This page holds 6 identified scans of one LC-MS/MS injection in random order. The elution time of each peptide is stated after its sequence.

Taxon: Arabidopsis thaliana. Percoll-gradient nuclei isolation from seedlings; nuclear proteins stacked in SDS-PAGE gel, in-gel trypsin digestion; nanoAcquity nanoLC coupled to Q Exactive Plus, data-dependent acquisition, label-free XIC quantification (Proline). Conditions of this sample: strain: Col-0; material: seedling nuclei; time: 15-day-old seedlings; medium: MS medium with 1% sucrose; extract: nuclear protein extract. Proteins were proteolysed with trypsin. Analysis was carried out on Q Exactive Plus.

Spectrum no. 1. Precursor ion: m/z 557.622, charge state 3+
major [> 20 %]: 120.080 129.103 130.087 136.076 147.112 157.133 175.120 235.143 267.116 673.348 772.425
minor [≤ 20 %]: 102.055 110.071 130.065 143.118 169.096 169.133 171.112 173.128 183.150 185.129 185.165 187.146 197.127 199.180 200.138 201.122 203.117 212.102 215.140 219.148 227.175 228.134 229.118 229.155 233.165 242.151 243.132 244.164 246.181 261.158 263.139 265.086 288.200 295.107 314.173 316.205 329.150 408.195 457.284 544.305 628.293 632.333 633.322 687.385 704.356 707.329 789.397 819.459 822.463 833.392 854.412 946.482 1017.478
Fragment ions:
y1	147.112
y2	246.181
y4	457.284
y5	544.305
y6	673.348
y7	772.425
y11(2+)	632.333
b2	295.107
b3	408.195
y1-H2O	129.103
y1-NH3	130.087
y2-NH3	229.155
a2	267.116
imm. E	102.055
imm. F	120.080
Putative peptide: M[+15.9949]FIESFKVESPNVK
Est. probability: 99%
Runners-up: none
Retention time: 33.0 min

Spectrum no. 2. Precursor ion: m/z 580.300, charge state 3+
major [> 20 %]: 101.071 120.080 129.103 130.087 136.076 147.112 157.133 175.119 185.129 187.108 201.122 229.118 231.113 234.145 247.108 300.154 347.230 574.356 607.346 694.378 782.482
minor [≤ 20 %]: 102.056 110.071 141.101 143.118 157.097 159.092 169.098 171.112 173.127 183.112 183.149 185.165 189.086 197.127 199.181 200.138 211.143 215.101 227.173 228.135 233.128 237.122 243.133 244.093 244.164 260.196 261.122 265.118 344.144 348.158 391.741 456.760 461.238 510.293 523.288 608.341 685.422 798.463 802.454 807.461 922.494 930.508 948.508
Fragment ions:
y1	147.112
y2	234.145
y3	347.230
y4	510.293
y5	607.346
y6	694.378
y7	807.461
y8	922.494
b2	185.129
b3	300.154
y1-H2O	129.103
y1-NH3	130.087
a2	157.133
DVE internal	344.144
SPY internal	348.158
ISPY internal	461.238
imm. E	102.056
imm. Y	136.076
Putative peptide: AIDVESTTDISPYLSK
Est. probability: 99%
Runners-up: none
Retention time: 38.2 min

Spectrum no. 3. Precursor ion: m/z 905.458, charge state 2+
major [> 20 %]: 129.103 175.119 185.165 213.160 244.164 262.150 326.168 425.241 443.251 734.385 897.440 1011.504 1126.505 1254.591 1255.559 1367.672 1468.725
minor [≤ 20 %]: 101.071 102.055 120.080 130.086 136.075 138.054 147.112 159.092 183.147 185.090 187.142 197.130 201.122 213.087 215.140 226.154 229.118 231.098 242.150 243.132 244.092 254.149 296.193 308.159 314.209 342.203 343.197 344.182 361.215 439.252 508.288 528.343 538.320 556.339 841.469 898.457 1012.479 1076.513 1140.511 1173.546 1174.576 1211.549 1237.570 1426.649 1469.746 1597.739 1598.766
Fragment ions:
y1	175.119
y2	262.150
y3	361.215
y4	508.288
y6	734.385
y7	897.440
y8	1011.504
y9	1126.505
y10	1254.591
y11	1367.672
y12	1468.725
y13	1597.739
b2	213.160
b3	342.203
b4	443.251
b5	556.339
b9	1076.513
y10-NH3	1237.570
b4-H2O	425.241
b5-H2O	538.320
a2	185.165
a3	314.209
a5	528.343
TL-H2O internal	197.130
ET-H2O internal	213.087
TL internal	215.140
ET internal	231.098
LQ internal	242.150
QD internal	244.092
TLQ internal	343.197
IET internal	344.182
imm. Q	101.071
imm. E	102.055
imm. F	120.080
imm. Y	136.075
Putative peptide: VIETLQDNYPEFVSR
Est. probability: 99%
Runners-up: none
Retention time: 38.1 min

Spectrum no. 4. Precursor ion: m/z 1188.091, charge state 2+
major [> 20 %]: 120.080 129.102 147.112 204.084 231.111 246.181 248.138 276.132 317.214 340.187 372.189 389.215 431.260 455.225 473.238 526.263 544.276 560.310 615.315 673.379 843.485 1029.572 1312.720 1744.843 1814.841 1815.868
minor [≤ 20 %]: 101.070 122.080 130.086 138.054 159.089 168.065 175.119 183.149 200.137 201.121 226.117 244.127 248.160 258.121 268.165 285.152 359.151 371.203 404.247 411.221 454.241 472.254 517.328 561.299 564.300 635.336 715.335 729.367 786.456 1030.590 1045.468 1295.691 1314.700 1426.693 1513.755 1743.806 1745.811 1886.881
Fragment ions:
y1	147.112
y2	246.181
y3	317.214
y4	431.260
y5	560.310
y6	673.379
y7	786.456
y8	843.485
y9	1029.572
y11	1312.720
y13	1513.755
y15	1743.806
y16	1814.841
b2	276.132
b3	389.215
b5	561.299
b16	1815.868
y1-H2O	129.102
y1-NH3	130.086
y11-NH3	1295.691
b2-H2O	258.121
b3-H2O	371.203
b3-NH3	372.189
b4-H2O	472.254
b4-NH3	473.238
b5-NH3	544.276
b6-NH3	615.315
b7-H2O	729.367
b10-H2O	1045.468
a1	101.070
a2	248.138
TAA-H2O internal	226.117
TAA internal	244.127
NAV internal	285.152
TAAD internal	359.151
imm. F	120.080
imm. W	159.089
Putative peptide: QFLTAADDSNPWWGLLENAVK
Est. probability: 99%
Runners-up: none
Retention time: 73.7 min

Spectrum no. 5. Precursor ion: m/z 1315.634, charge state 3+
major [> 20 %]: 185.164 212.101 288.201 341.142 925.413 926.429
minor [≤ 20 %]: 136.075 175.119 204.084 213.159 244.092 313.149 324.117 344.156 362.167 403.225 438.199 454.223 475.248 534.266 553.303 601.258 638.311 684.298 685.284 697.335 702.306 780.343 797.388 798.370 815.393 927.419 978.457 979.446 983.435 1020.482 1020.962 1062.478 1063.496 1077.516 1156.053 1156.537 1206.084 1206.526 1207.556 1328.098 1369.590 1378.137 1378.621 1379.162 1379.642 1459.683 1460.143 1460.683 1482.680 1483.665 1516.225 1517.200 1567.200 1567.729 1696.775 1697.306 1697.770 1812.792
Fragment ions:
y1	175.119
y2	288.201
y3	403.225
y4	534.266
y5	697.335
y7	925.413
y8	1062.478
y10	1206.526
y11	1369.590
y12	1482.680
y15	1812.792
y17(2+)	1020.482
y20(2+)	1156.053
y24(2+)	1378.137
y25(2+)	1459.683
y26(2+)	1516.225
y29(2+)	1696.775
b2	213.159
b5	553.303
b30-H2O(2+)	1697.306
b30-NH3(2+)	1697.770
a2	185.164
PN internal	212.101
NE internal	244.092
PNE internal	341.142
PYT-H2O internal	344.156
PYT internal	362.167
PNEP internal	438.199
PNEPY internal	601.258
PYTLY internal	638.311
PNEPYT internal	702.306
imm. Y	136.075
Putative peptide: LVPNEPYTLYTEDVSAINLNTDLYGSHPMYMDLR
Est. probability: 99%
Runners-up: none
Retention time: 62.2 min

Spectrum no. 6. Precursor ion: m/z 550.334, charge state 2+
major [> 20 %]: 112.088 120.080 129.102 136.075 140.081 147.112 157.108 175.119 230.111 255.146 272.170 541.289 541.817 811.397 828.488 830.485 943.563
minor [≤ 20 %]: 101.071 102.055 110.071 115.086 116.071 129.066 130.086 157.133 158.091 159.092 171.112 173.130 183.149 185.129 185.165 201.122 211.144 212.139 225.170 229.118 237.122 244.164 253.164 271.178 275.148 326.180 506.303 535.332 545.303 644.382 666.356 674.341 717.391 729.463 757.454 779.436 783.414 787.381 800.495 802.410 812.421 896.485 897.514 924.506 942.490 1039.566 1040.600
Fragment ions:
y1	175.119
y2	272.170
y7	717.391
y8	830.485
y9	943.563
b6	644.382
b7	757.454
b8	828.488
y1-H2O	157.108
y1-NH3	158.091
y2-NH3	255.146
y3-NH3	326.180
b2-NH3	253.164
a7	729.463
a8	800.495
precursor-NH3(2+)	541.817
IA-CO internal	157.133
LS-CO internal	173.130
IA internal	185.129
LS internal	201.122
imm. R-NH3	112.088
Putative peptide: RLLSSSIAPR
Est. probability: 99%
Runners-up: none
Retention time: 18.8 min